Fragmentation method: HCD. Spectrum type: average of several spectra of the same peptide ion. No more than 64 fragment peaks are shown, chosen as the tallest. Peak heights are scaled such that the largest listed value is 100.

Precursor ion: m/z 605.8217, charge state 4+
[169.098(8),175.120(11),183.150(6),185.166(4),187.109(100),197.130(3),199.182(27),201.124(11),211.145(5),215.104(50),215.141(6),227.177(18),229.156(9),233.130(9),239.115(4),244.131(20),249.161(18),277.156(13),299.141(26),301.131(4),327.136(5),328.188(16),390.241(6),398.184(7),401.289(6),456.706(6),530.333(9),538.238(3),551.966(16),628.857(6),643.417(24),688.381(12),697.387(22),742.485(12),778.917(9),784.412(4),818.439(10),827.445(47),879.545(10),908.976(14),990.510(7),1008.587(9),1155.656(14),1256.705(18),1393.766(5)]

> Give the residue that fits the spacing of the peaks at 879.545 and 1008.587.
Here the gap is 129.042, a match for glutamate (E) with its residue mass of 129.043.

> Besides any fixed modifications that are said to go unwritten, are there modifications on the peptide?
No.

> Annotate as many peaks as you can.
175.12 (y1), 401.29 (y3), 530.33 (y4), 643.42 (y5), 742.49 (y6), 879.55 (y7), 1008.59 (y8), 1155.66 (y9), 1256.71 (y10), 628.86 (y10++), 1393.77 (y11), 697.39 (y11++), 778.92 (y12++), 827.45 (y13++), 551.97 (y13+++), 908.98 (y14++), 990.51 (y15++), 215.10 (b2), 328.19 (b3), 688.38 (y11-H2O++), 818.44 (y13-H2O++), 187.11 (a2), 199.18 (int LL-CO), 227.18 (int LL), 239.12 (int HT), 249.16 (int LY-CO), 277.16 (int LY), 299.14 (int YY-CO), 301.13 (int YH), 327.14 (int YY), 390.24 (int LLY), 398.18 (int PYH)

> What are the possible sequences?
DVLLYYPYHTFEHVLELLR
Conf.: 99%

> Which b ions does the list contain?
b2 and b3.

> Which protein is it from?
Polyphosphate kinase (ppk, P0A7B1), residues 340 to 358.